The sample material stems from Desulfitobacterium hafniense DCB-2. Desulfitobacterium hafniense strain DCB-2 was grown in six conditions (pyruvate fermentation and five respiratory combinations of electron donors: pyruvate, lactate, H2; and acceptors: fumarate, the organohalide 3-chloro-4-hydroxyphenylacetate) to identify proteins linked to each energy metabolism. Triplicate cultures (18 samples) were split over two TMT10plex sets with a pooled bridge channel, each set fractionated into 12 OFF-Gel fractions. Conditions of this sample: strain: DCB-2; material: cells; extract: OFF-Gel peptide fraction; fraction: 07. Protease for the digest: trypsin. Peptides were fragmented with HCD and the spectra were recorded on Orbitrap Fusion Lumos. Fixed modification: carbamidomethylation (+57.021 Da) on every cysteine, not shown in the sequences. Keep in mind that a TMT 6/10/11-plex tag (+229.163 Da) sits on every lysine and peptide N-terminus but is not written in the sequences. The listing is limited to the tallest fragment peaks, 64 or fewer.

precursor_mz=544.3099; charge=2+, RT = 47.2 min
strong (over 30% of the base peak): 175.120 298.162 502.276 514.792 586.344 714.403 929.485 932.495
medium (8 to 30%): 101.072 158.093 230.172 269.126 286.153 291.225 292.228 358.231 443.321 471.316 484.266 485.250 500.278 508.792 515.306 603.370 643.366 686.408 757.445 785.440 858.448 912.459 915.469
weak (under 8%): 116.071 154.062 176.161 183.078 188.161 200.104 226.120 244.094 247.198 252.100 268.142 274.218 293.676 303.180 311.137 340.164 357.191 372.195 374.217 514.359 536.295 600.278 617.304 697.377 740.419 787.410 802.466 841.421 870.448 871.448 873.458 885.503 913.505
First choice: ALGDQAQR (prob. 95%)
Theoretical neutral mass: 1086.5985 Da | Mass error: +6.2 ppm | Matched intensity: 49% | Backbone bonds with an ion: 6 of 7 | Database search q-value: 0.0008 | Observed mass: 1086.605 Da | Stretches of unproven order: L2-G3
Fragment matches: 586.344: b4+; 502.276: y4+; 175.120: y1+; 714.403: b5+; 471.316: b3+; 785.440: b6+; 230.172: tag ion; 286.153: y2-NH3+; 686.408: a5+; 757.445: a6+; 158.093: y1-NH3+; 485.250: y4-NH3+; 484.266: y4-H2O+; 101.072: immonium Q; 443.321: a3+; 200.104: internal-QA; 787.410: y7+; 374.217: y3+; 244.094: internal-DQ; 617.304: y5+; 913.505: b7+; 303.180: y2+; 885.503: a7+; 357.191: y3-NH3+; 697.377: b5-NH3+; 600.278: y5-NH3+